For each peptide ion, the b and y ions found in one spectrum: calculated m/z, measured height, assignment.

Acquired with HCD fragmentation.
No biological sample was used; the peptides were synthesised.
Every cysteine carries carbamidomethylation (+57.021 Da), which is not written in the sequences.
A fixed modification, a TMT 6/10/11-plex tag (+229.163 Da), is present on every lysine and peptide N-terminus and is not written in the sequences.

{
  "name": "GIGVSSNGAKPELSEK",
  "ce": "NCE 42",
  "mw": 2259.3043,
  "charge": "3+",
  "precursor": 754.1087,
  "mass": [287.192, 376.276, 400.276, 457.297, 505.318, 556.366, 592.350, 643.398, 644.897, 665.398, 708.927, 730.430, 778.446, 834.477, 844.473, 852.980, 901.494, 902.514, 931.530, 972.531],
  "height": [550, 1000, 290, 430, 150, 320, 320, 200, 70, 250, 70, 70, 70, 90, 170, 70, 150, 110, 730, 170],
  "assignment": ["b1", "y1", "b2", "b3", "y2", "b4", "y3", "b5", "y7^2+", "b10^2+", "y9^2+", "b6", "b12^2+", "y5", "b7", "y12^2+", "b8", "y13^2+", "y6", "b9"]
}

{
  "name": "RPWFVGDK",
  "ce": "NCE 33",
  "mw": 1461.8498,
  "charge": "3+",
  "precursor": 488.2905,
  "mass": [193.639, 335.205, 376.276, 386.271, 408.740, 458.274, 486.784, 491.303, 544.298, 548.324, 647.393, 669.403, 794.461, 816.472, 1077.593],
  "height": [80, 60, 520, 90, 180, 160, 80, 160, 610, 1000, 340, 80, 80, 70, 70],
  "assignment": ["b1^2+", "b3^2+", "y1", "b1", "b4^2+", "b5^2+", "b6^2+", "y2", "b7^2+", "y3", "y4", "b3", "y5", "b4", "y7"]
}

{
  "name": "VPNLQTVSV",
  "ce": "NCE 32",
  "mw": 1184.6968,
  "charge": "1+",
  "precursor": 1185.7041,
  "mass": [205.118, 329.239, 426.291, 533.293, 540.334, 653.418, 781.477, 857.473, 882.525, 981.593, 1068.625],
  "height": [20, 1000, 30, 30, 190, 210, 350, 190, 400, 240, 100],
  "assignment": ["y2", "b1", "b2", "y5", "b3", "b4", "b5", "y8", "b6", "b7", "b8"]
}

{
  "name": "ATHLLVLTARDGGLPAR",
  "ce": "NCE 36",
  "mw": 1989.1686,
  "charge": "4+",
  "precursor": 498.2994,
  "mass": [175.119, 246.156, 270.161, 301.207, 326.703, 343.209, 383.245, 402.255, 421.236, 432.779, 456.754, 474.287, 507.278, 513.314, 539.314, 563.820, 570.336, 582.347, 613.354, 652.398, 669.896, 685.363, 726.438, 765.482, 767.949],
  "height": [240, 20, 620, 80, 410, 70, 140, 330, 10, 40, 40, 20, 180, 20, 1000, 500, 440, 10, 830, 130, 810, 120, 170, 30, 20],
  "assignment": ["y1", "y2", "b3^2+", "b1", "b4^2+", "y3", "b5^2+", "b2", "y8^2+", "b6^2+", "y9^2+", "b11^3+", "y10^2+", "y5", "b3", "y11^2+", "y6", "b15^3+", "y12^2+", "b4", "y13^2+", "y7", "y14^2+", "b5", "b13^2+"]
}

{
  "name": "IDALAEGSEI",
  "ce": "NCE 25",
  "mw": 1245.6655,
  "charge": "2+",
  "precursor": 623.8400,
  "mass": [132.102, 261.145, 348.177, 534.241, 642.402, 713.440, 842.482, 899.504, 986.536, 1115.578],
  "height": [120, 190, 80, 160, 490, 1000, 600, 390, 380, 270],
  "assignment": ["y1", "y2", "y3", "y5", "b4", "b5", "b6", "b7", "b8", "b9"]
}

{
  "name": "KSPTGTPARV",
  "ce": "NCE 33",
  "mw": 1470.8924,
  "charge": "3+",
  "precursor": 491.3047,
  "mass": [118.086, 294.218, 337.734, 399.727, 436.784, 442.277, 465.295, 515.818, 599.863, 600.346, 701.394, 798.447, 885.479],
  "height": [90, 290, 480, 60, 130, 110, 200, 1000, 480, 400, 110, 220, 140],
  "assignment": ["y1", "b1^2+", "b2^2+", "y8^2+", "b4^2+", "y4", "b5^2+", "b6^2+", "b8^2+", "y6", "y7", "y8", "y9"]
}

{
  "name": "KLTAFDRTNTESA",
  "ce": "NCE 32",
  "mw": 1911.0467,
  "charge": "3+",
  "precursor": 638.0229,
  "mass": [177.087, 294.218, 306.130, 350.760, 401.284, 407.177, 436.802, 510.336, 567.850, 587.428, 645.900, 696.424, 753.446, 778.369, 803.969, 868.491, 893.396, 912.007, 1040.464, 1111.501, 1134.692, 1212.549, 1325.633],
  "height": [613, 597, 48, 484, 677, 32, 371, 177, 1000, 97, 97, 65, 161, 452, 97, 419, 48, 65, 161, 177, 32, 210, 97],
  "assignment": ["y2", "b1^2+", "y3", "b2^2+", "b3^2+", "y4", "b4^2+", "b5^2+", "b6^2+", "b1", "b7^2+", "b8^2+", "b9^2+", "y7", "b10^2+", "b11^2+", "y8", "b12^2+", "y9", "y10", "b6", "y11", "y12"]
}